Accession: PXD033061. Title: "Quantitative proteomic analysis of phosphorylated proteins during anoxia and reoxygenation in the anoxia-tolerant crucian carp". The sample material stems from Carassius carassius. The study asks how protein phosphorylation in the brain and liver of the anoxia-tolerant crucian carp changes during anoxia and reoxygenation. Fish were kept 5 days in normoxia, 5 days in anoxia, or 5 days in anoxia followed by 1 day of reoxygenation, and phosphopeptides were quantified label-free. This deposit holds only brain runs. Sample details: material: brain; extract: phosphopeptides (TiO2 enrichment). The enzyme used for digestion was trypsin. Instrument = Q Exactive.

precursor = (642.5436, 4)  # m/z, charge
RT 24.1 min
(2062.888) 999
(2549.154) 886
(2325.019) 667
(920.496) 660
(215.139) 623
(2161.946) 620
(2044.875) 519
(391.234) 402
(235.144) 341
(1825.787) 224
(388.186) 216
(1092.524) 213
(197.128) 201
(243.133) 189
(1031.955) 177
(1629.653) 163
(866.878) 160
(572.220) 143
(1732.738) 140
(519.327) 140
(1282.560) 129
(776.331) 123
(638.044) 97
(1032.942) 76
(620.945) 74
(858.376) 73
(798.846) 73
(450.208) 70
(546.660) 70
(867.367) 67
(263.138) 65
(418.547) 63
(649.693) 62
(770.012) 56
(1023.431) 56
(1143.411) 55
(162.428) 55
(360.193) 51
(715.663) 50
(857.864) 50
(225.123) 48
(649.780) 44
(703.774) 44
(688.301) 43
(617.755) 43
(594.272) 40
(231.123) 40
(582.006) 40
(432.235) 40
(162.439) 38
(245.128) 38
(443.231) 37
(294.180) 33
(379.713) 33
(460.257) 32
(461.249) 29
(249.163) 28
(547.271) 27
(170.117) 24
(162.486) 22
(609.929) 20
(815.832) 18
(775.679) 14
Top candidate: ELYVSDKHGSDEDGDGSEQKPFK
Reliability: confident
Elemental formula: C109H163N29O43 | Calculated monoisotopic mass: 2566.1460 Da | Error: -0.3 ppm | Bond coverage: 10 of 22 | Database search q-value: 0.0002 | Stretches of unproven order: E1-L2, S5-D6, H8-D13, G14-G16, S17-Q19, F22-K23
Peak assignments:
(2062.888) 999 y19
(2549.154) 886 n/a
(2325.019) 667 y21
(920.496) 660 n/a
(215.139) 623 a2
(2161.946) 620 y20
(2044.875) 519 y19-H2O
(391.234) 402 y3
(235.144) 341 int. YV-CO
(1825.787) 224 n/a
(388.186) 216 b3-H2O
(1092.524) 213 y10
(197.128) 201 n/a
(243.133) 189 b2
(1031.955) 177 y19++
(1629.653) 163 b15-H2O
(866.878) 160 y16++
(572.220) 143 n/a
(1732.738) 140 y16
(519.327) 140 y4
(1282.560) 129 n/a
(776.331) 123 n/a
(638.044) 97 p-H2O++++
(1032.942) 76 n/a
(620.945) 74 y17+++
(858.376) 73 n/a
(798.846) 73 n/a
(450.208) 70 n/a
(546.660) 70 n/a
(867.367) 67 n/a
(263.138) 65 int. YV
(418.547) 63 n/a
(649.693) 62 n/a
(770.012) 56 n/a
(1023.431) 56 y19-NH3++
(1143.411) 55 n/a
(162.428) 55 n/a
(360.193) 51 n/a
(715.663) 50 n/a
(857.864) 50 y16-H2O++
(225.123) 48 b2-H2O
(649.780) 44 n/a
(703.774) 44 n/a
(688.301) 43 y19+++
(617.755) 43 n/a
(594.272) 40 n/a
(231.123) 40 n/a
(582.006) 40 y21++++
(432.235) 40 y7++
(162.439) 38 n/a
(245.128) 38 int. PF
(443.231) 37 n/a
(294.180) 33 y2
(379.713) 33 y6-H2O++
(460.257) 32 n/a
(461.249) 29 n/a
(249.163) 28 n/a
(547.271) 27 n/a
(170.117) 24 n/a
(162.486) 22 n/a
(609.929) 20 n/a
(815.832) 18 b15-NH3++
(775.679) 14 y21+++